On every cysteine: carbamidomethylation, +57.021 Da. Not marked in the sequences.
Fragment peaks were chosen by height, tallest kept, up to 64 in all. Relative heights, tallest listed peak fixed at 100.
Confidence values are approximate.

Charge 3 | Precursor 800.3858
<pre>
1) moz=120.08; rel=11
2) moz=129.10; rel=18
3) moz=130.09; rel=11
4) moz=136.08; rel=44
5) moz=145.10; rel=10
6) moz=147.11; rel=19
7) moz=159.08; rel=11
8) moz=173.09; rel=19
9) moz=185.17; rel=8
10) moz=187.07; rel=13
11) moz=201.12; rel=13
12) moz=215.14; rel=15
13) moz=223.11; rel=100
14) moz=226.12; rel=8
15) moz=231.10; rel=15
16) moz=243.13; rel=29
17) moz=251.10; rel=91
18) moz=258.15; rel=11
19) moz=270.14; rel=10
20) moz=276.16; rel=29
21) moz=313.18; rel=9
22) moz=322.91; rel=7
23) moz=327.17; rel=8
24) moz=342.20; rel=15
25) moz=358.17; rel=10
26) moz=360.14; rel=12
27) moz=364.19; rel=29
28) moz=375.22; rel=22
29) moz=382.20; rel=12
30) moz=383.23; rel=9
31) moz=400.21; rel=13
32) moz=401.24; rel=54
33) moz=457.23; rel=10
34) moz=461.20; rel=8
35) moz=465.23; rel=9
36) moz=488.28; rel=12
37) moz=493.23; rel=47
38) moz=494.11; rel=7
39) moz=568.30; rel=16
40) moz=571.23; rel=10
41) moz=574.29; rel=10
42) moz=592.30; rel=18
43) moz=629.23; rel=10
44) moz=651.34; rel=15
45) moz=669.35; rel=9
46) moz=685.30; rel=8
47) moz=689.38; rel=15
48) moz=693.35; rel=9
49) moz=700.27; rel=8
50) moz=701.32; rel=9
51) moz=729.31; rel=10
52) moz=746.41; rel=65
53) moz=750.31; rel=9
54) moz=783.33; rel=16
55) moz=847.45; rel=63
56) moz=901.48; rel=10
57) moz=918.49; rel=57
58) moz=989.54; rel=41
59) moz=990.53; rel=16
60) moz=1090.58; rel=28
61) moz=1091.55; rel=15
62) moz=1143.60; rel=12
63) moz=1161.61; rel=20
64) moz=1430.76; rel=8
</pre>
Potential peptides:
1. SYIEVTEEGTEATAATGSNIVEK: 99%
Modified residues: none; Formula: C101H163N25O42; Theoretical neutral mass: 2398.1387 Da; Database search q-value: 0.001; From protein: Serpin B7 (SERPINB7, O75635); Species: Homo sapiens
Annotation: y1-H2O = 129.10; y1-NH3 = 130.09; Y immonium = 136.08; int AT-CO = 145.10; y1 = 147.11; int GT = 159.08; int AT = 173.09; int EG = 187.07; int VT = 201.12; int IE-CO = 215.14; a2 = 223.11; int TE = 231.10; int IE = 243.13; b2 = 251.10; y2-H2O = 258.15; y2 = 276.16; int IEV = 342.20; b3 = 364.19; y3 = 375.22; a4 = 465.23; b4 = 493.23; b5-H2O = 574.29; b5 = 592.30; y6 = 689.38; b6 = 693.35; y7 = 746.41; y8 = 847.45; y9 = 918.49; y10 = 989.54; y11 = 1090.58; y12-H2O = 1143.60; y12 = 1161.61

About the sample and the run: The biological source of the sample is Homo sapiens. The sample: material: laser-microdissected kidney biopsy tissue (FFPE); clinical group: idiopathic nephrotic syndrome. Enzyme used for proteolysis: trypsin. How were the spectra acquired? On Orbitrap Exploris 480, using HCD.